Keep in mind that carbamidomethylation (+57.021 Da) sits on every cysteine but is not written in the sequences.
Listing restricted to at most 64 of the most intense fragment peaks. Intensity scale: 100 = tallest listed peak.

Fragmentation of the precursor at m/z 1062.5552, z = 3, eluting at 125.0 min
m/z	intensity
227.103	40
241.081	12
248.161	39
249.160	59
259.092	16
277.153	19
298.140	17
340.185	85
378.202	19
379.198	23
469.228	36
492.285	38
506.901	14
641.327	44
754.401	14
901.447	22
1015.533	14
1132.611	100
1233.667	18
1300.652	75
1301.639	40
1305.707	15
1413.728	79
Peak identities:
m/z 248.161: y2 +TK
m/z 379.198: y3 +M
m/z 492.285: y4 +L
m/z 1132.611: y10
m/z 1233.667: y11 +T
m/z 277.153: b2 +IY
m/z 378.202: b3 +T
m/z 901.447: b8
m/z 1300.652: b12
m/z 1413.728: b13 +L
m/z 249.160: a2
m/z 227.103: internal PE
m/z 241.081: internal EE-H2O
m/z 259.092: internal EE
m/z 298.140: internal PEA
m/z 340.185: internal PIE
m/z 469.228: internal PIEE
Suggested sequence: IYTLSEGHITGQLPIEEATPEALMVLMTK
Posterior probability: 0.90
Modifications: none; Calculated monoisotopic mass: 3184.6400 Da; Mass error: +1.2 ppm; Bond coverage: 10 of 28; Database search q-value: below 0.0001; Precursor neutral mass: 3184.644 Da; Residues the ladder does not order: I1-Y2, L4-H8, I9-Q12, P14-A18, P20-V25, T28-K29

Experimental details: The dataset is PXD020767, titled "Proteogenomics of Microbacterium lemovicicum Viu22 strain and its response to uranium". Biological source: Microbacterium sp. LEw-1055. Sample details: strain: Viu22. The protease used was trypsin. The peptides were measured on Q Exactive HF.